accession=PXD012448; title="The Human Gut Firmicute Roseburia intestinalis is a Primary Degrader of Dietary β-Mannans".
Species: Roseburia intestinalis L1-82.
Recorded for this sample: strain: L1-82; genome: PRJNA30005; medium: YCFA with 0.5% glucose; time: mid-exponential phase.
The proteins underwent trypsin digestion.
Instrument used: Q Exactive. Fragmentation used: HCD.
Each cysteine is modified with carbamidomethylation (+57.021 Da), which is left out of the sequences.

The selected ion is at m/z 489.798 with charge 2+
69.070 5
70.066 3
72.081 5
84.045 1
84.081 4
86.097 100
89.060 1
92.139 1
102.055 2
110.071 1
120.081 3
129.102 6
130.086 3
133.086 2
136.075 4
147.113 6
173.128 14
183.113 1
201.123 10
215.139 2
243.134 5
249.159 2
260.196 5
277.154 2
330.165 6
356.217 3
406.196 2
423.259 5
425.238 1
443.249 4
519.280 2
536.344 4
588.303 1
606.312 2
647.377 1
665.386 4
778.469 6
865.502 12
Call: ISLELYLK
How sure: 99%
Lower-ranked matches: none in contention
Modifications: none | Chemical formula: C47H79N9O13 | Calculated monoisotopic mass: 977.5797 Da | Bond coverage: 7 of 7 | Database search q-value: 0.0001 | Source protein: Lysine--tRNA ligase (lysS, C7G5P4) | Order not shown by the fragments: none
Matched peaks:
84.05 E-H2O immonium
84.08 K-NH3 immonium
86.10 L/I immonium
102.06 E immonium
129.10 y1-H2O
130.09 y1-NH3
136.08 Y immonium
147.11 y1
173.13 a2
183.11 b2-H2O
201.12 b2
215.14 internal LE-CO
243.13 internal LE
249.16 internal LY-CO
260.20 y2
277.15 internal LY
330.17 internal SLE
356.22 internal LEL
406.20 internal ELY
423.26 y3
425.24 b4-H2O
443.25 b4
519.28 internal LELY
536.34 y4
647.38 y5-H2O
665.39 y5
778.47 y6
865.50 y7